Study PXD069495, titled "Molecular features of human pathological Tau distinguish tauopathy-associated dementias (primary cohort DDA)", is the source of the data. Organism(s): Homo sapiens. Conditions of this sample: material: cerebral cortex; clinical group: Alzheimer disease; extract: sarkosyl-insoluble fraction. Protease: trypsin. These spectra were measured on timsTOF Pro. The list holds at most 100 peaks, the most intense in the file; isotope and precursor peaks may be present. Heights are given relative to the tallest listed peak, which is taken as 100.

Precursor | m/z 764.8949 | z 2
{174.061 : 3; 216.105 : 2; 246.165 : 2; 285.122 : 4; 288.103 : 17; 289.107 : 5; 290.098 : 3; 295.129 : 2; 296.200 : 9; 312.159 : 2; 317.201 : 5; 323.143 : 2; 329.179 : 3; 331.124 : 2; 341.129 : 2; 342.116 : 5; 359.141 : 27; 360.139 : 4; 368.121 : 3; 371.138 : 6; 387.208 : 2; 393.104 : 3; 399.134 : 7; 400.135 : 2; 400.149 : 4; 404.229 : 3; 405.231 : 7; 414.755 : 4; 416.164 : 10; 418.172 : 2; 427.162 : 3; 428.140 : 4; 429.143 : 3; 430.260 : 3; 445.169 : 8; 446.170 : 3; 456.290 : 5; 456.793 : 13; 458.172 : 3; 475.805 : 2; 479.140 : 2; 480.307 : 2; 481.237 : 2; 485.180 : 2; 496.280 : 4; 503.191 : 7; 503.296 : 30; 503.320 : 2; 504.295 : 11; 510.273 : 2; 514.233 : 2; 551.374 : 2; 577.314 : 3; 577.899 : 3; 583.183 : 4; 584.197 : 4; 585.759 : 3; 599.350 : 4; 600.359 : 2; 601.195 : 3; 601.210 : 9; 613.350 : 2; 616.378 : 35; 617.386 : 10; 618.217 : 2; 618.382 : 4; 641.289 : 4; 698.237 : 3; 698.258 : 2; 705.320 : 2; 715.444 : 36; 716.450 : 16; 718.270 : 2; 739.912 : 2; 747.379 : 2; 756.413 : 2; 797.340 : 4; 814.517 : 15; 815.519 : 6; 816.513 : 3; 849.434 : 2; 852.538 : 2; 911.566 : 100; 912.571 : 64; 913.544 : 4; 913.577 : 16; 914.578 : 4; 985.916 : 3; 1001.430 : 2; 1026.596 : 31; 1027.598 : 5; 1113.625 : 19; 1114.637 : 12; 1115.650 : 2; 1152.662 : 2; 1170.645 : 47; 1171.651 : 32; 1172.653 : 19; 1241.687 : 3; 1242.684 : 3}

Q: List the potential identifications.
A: [Acetyl]-MNAGSDPVVIVSAAR (very high)

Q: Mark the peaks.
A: 174.061 b1, 288.103 b2, 289.107 b2 isotope, 296.200 internal PVV, 331.124 internal AGSD, 341.129 b3-H2O, 342.116 b3-NH3, 359.141 b3, 399.134 b4-NH3, 400.135 b4-NH3 isotope, 404.229 y4, 416.164 b4, 456.290 y9 2+, 485.180 b5-H2O, 503.191 b5, 503.296 y5, 504.295 y5 isotope, 577.314 y12-NH3 2+, 599.350 y6-NH3, 600.359 y6-NH3 isotope, 601.195 b6-NH3, 616.378 y6, 617.386 y6 isotope, 618.217 b6, 698.237 b7-NH3, 715.444 y7, 716.450 y7 isotope, 814.517 y8, 815.519 y8 isotope, 911.566 y9, 912.571 y9 isotope, 913.577 y9 2nd isotope, 914.578 y9 3rd isotope, 1026.596 y10, 1027.598 y10 isotope, 1113.625 y11, 1114.637 y11 isotope, 1115.650 y11 2nd isotope, 1152.662 y12-H2O, 1170.645 y12, 1171.651 y12 isotope, 1172.653 y12 2nd isotope, 1241.687 y13, 1242.684 y13 isotope